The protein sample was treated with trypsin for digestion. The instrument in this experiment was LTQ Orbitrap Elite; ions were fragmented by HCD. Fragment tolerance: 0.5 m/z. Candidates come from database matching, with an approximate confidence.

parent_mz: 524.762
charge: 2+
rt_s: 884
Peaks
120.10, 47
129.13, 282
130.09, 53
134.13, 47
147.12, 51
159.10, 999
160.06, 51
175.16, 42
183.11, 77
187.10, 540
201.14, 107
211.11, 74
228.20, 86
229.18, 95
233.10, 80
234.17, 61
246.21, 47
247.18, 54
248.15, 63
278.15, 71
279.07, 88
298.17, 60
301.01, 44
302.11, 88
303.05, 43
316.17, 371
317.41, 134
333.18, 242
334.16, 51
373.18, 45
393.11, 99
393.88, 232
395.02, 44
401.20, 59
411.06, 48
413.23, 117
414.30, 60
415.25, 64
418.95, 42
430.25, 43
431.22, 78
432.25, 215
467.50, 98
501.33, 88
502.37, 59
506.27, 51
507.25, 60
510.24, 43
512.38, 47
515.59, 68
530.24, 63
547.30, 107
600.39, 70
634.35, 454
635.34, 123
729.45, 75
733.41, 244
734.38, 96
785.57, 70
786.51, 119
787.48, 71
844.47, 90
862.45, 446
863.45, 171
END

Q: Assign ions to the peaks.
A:
  134.13 y1
  333.18 y3
  432.25 y4
  547.30 y5
  634.35 y6
  733.41 y7
  862.45 y8
  187.10 b2
  316.17 b3
  844.47 b8
  530.24 y5-NH3
  298.17 b3-H2O
  159.10 a2
  635.34 y6 M+1
  734.38 y7 M+1
  863.45 y8 M+1

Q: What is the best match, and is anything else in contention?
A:
1) SVEVSDVKAD (secure, 99%)

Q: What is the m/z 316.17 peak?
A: You are looking at b3 at m/z 316.17, which corresponds to the first 3 residues (SVE), charge 1+.